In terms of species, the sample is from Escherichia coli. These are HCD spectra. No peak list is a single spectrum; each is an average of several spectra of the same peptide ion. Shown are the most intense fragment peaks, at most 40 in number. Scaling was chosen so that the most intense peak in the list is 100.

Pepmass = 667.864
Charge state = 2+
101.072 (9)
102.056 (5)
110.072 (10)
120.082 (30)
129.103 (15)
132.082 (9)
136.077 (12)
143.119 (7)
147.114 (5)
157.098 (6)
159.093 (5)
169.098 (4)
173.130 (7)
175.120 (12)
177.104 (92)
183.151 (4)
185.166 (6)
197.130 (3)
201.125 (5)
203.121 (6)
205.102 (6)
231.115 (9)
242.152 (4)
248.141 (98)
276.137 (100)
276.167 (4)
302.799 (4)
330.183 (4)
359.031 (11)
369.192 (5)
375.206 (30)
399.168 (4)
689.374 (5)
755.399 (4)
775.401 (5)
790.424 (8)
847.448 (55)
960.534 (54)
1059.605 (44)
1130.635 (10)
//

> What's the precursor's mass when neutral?
From (m/z − 1.00728) × 2 we get 1333.713 Da.

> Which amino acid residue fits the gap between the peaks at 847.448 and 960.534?
Measured gap 113.086 versus residue mass 113.084: a match to leucine or isoleucine (L/I).

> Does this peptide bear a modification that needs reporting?
Yes: carbamidomethylation on the N-terminus.

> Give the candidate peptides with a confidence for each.
(cam)-FAVIGTNWITR
Reliability: 99%

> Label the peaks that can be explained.
y1 = 175.120, y2 = 276.167, y5 = 689.374, y6 = 790.424, y7 = 847.448, y8 = 960.534, y9 = 1059.605, y10 = 1130.635, b1 = 205.102, b2 = 276.137, b3 = 375.206, a1 = 177.104, a2 = 248.141, imm F = 120.082, imm W = 159.093